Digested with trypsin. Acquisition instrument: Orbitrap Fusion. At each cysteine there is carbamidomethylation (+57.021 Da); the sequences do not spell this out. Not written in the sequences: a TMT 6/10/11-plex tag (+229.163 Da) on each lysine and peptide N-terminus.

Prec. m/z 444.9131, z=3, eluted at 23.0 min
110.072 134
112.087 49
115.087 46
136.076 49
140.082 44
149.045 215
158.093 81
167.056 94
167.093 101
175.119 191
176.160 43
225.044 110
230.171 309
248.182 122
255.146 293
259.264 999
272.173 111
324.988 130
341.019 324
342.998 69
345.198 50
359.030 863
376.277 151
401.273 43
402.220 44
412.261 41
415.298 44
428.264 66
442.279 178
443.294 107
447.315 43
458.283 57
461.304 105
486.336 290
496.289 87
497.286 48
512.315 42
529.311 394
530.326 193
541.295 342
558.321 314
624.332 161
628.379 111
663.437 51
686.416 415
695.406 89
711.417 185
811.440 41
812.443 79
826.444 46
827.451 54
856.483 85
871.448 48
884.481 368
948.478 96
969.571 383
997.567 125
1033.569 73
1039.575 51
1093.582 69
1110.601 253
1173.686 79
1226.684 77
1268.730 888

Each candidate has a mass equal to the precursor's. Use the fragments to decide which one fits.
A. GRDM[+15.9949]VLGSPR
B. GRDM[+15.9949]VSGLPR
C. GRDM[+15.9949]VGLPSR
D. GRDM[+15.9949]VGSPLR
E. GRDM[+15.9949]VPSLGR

B
Ion matches (b and y): 6 for A, 8 for B, 5 for C, 6 for D and 5 for E.

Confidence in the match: 99%
Identified fragments:
112.087  R-NH3 immonium
158.093  y1-NH3
175.119  y1
230.171  intact tag
255.146  y2-NH3
272.173  y2
415.298  a2
442.279  y4
443.294  b2
529.311  y5
530.326  a3
541.295  b3-NH3
558.321  b3
628.379  y6
711.417  y7-CH4SO
826.444  y8-CH4SO
884.481  b7-CH4SO
948.478  b7
997.567  b8-CH4SO